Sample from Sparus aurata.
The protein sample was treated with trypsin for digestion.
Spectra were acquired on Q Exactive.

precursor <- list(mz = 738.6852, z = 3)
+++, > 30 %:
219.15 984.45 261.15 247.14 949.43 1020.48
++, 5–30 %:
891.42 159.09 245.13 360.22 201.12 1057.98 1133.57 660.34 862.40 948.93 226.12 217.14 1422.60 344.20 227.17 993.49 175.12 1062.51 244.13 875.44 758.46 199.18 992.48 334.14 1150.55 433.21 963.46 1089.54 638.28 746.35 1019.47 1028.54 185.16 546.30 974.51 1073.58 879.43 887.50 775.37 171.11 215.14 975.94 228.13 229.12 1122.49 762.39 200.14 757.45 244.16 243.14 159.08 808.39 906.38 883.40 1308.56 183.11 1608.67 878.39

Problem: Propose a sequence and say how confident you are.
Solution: VFADFRQQC[+57.0215]LSSDNWVNK
Assignment confidence: confident
Runners-up: nothing close

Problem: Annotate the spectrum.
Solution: 159.09 W immonium; 183.11 int(LS-H2O); 201.12 int(LS); 219.15 a2; 243.14 y2-H2O; 244.13 y2-NH3; 247.14 b2; 261.15 y2; 334.14 int(FAD); 360.22 y3; 546.30 y4; 660.34 y5; 775.37 y6; 862.40 y7; 891.42 y14++; 948.93 y15++; 949.43 y8; 975.94 y16-NH3++; 984.45 y16++; 992.48 b8; 993.49 b8 13C; 1057.98 y17++; 1062.51 y9

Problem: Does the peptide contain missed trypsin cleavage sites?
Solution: The missed-cleavage count is 1, with no cut after R6.

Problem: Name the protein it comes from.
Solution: START domain-containing protein 10 (stard14, A0A671UNT3), residues 13 to 30.

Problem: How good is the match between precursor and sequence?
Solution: We calculate m/z 738.6847, so the error is +0.6 ppm.